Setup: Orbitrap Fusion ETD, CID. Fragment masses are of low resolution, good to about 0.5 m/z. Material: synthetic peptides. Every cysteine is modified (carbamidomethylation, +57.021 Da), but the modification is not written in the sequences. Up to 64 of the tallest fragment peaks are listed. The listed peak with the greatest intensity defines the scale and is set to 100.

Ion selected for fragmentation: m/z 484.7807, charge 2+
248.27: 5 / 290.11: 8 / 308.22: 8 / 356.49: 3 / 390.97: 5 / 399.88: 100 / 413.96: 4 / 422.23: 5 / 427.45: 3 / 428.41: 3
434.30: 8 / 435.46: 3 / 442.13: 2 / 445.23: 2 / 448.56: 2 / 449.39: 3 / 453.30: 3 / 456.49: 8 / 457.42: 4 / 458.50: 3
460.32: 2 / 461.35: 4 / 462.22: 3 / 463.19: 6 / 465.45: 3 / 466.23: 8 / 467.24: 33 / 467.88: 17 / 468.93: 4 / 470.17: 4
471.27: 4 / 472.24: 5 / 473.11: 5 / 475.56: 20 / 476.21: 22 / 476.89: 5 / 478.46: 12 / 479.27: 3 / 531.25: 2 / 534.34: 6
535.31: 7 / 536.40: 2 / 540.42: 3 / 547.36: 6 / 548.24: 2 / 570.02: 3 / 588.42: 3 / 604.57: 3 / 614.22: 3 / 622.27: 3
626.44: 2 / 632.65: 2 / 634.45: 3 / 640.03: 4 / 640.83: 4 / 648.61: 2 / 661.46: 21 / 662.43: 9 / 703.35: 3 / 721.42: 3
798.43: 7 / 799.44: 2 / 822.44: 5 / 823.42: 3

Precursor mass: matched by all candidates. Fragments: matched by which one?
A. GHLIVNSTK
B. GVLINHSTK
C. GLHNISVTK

C. b and y ions that find a matching peak: 9 for A, 6 for B and 13 for C.

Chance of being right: 99%
Fragment ions: y2+ = 248.27, b3-H2O+ = 290.11, b3+ = 308.22, y7++ = 399.88, b4+ = 422.23, y4+ = 434.30, prec-H2O++ = 475.56, b5+ = 535.31, b5+ iso1 = 536.40, y5+ = 547.36, y5+ iso1 = 548.24, b6+ = 622.27, y6+ = 661.46, y6+ iso1 = 662.43, b7+ = 721.42, y7+ = 798.43, y7+ iso1 = 799.44, b8+ = 822.44, b8+ iso1 = 823.42